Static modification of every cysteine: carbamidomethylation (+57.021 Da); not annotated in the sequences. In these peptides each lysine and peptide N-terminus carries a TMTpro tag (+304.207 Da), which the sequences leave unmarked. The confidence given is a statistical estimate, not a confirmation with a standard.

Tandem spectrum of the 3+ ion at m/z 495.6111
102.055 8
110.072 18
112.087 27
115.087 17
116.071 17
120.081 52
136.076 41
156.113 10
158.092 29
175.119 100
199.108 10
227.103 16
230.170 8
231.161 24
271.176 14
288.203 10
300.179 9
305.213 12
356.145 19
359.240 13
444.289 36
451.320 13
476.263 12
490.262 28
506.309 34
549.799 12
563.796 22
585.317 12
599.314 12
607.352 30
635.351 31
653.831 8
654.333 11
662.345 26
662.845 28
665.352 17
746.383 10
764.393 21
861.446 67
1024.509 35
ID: RYPEEFALR - secure
Modified residues: only the fixed ones | Chemical formula: C62[13C]7H106N16[15N]2O18 | Theoretical neutral mass: 1483.8108 Da | Mass error: +0.4 ppm | Explained intensity: 72% | Species: Homo sapiens
Explained peaks: 175.119 y_1, 288.203 y_2, 359.240 y_3, 506.309 y_4, 635.351 y_5, 764.393 y_6, 861.446 y_7, 1024.509 y_8, 231.161 b_1(2+), 490.262 b_5(2+), 563.796 b_6(2+), 599.314 b_7(2+), 158.092 y_1-NH3, 271.176 y_2-NH3, 746.383 y_6-H2O, 607.352 b_2-NH3, 199.108 internal-PE-CO, 227.103 internal-PE, 356.145 internal-PEE, 102.055 immonium E, 112.087 immonium R-NH3, 120.081 immonium F, 136.076 immonium Y, 305.213 intact tag

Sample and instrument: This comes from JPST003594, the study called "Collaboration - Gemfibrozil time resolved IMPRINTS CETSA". The biological source of the sample is Homo sapiens. Sample details: strain: PC3; fraction: 8. Protein digestion was performed with trypsin. MS2 spectra: HCD, acquired on Q Exactive.